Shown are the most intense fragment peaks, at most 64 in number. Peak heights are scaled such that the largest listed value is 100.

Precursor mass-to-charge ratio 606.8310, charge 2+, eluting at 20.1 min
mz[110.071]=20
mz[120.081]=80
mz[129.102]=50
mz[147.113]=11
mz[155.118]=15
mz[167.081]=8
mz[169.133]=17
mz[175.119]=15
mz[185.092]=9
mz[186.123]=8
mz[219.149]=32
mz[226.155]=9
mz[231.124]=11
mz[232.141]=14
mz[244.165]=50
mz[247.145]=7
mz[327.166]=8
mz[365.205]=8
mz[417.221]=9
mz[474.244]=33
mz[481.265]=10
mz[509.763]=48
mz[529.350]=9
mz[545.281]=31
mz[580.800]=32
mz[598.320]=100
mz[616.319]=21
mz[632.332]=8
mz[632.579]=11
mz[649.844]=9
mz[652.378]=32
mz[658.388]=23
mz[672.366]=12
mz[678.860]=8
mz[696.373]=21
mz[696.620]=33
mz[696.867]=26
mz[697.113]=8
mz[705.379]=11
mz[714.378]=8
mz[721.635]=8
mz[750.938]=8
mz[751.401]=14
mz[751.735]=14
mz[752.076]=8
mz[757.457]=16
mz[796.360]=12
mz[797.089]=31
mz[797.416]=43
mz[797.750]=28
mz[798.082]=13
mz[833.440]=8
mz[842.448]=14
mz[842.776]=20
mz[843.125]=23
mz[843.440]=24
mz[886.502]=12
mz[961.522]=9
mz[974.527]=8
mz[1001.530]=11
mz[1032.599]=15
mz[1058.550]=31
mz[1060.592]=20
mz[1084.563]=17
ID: [Delta:H(2)C(2)]-KGDEVEIIAGR
Match probability: 45%
Observed mass: 1211.647 Da
Peak assignments:
* 175.119 = y1
* 232.141 = y2
* 529.350 = y5
* 658.388 = y6
* 757.457 = y7
* 886.502 = y8
* 1001.530 = y9
* 1058.550 = y10
* 155.118 = b1
* 327.166 = b3
* 797.416 = b7
* 598.320 = precursor-NH3 2+

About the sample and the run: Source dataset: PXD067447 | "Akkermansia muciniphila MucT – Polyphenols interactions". The sample was sourced from Akkermansia muciniphila ATCC BAA-835. Sample conditions: strain: MucT (ATCC BAA-835); material: cells; medium: basal medium; treatment: vehicle control; time: 21 h. Proteins were subjected to digestion with trypsin. Precursors were fragmented using HCD; instrument: Orbitrap Exploris 480.